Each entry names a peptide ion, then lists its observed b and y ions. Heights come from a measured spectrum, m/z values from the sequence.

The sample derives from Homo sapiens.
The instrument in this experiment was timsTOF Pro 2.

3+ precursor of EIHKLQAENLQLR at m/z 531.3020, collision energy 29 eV
mz 416.262 abund 73 [y3+]
mz 508.288 abund 83 [b4+]
mz 529.346 abund 34 [y4+]
mz 643.389 abund 64 [y5+]
mz 675.386 abund 81 [y11++]
mz 772.431 abund 59 [y6+]
mz 843.468 abund 100 [y7+]
mz 971.527 abund 42 [y8+]
mz 1084.611 abund 78 [y9+]

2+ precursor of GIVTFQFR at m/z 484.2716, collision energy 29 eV
mz 322.187 abund 47 [y2+]
mz 450.246 abund 89 [y3+]
mz 597.314 abund 71 [y4+]
mz 698.362 abund 76 [y5+]
mz 797.430 abund 100 [y6+]

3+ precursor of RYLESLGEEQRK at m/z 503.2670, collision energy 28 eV
mz 281.653 abund 24 [b4++]
mz 320.172 abund 56 [b2+]
mz 345.182 abund 25 [y5++]
mz 410.222 abund 23 [b7++]
mz 431.272 abund 25 [y3+]
mz 433.256 abund 83 [b3+]
mz 473.751 abund 36 [y8++]
mz 538.273 abund 47 [y9++]
mz 560.315 abund 35 [y4+]
mz 562.298 abund 94 [b4+]
mz 649.330 abund 25 [b5+]
mz 689.358 abund 29 [y5+]
mz 746.379 abund 23 [y6+]
mz 859.463 abund 100 [y7+]
mz 1075.538 abund 39 [y9+]

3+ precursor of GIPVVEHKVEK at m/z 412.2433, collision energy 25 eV
mz 375.224 abund 34 [y3+]
mz 385.214 abund 69 [y6++]
mz 434.748 abund 81 [y7++]
mz 484.282 abund 59 [y8++]
mz 503.319 abund 36 [y4+]
mz 532.809 abund 62 [y9++]
mz 595.345 abund 83 [b6+]
mz 640.378 abund 67 [y5+]
mz 769.420 abund 83 [y6+]
mz 868.489 abund 38 [y7+]
mz 967.557 abund 100 [y8+]